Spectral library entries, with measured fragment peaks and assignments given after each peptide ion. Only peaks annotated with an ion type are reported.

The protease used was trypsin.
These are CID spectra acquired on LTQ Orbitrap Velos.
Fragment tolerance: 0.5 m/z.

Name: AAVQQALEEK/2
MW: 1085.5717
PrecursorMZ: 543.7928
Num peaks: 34
242.08 93 b3
258.13 58 y2-H2O
276.18 107 y2
370.31 86 b4
387.19 127 y3-H2O
405.23 349 y3
414.41 71 y7-H2O++
423.35 222 y7++
472.87 999 y8++
498.34 132 b5
499.34 47 b5 isotope
508.36 88 y9++
518.34 203 y4
519.30 46 y4 isotope
534.96 333 precursor-H2O++
552.32 48 b6-NH3
569.28 107 b6
589.34 286 y5
590.38 65 y5 isotope
665.43 66 b7-NH3
682.40 345 b7
683.46 83 b7 isotope
700.47 43 y6-NH3
717.44 473 y6
718.42 126 y6 isotope
811.51 178 b8
812.60 44 b8 isotope
828.50 62 y7-NH3
845.48 607 y7
846.49 140 y7 isotope
940.49 122 b9
941.50 59 b9 isotope
944.57 149 y8
945.57 54 y8 isotope
How sure: confident

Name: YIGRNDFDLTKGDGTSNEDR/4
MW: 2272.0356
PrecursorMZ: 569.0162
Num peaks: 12
249.16 78 a2
277.14 34 b2
433.82 26 b7++
491.49 45 b8++
533.37 43 y4
590.61 37 y11++
620.38 29 y5
647.03 79 y12++
660.74 200 y18-H2O+++ or y18-NH3+++
666.66 999 y18+++
827.73 47 b15++
871.16 21 b16++
How sure: confident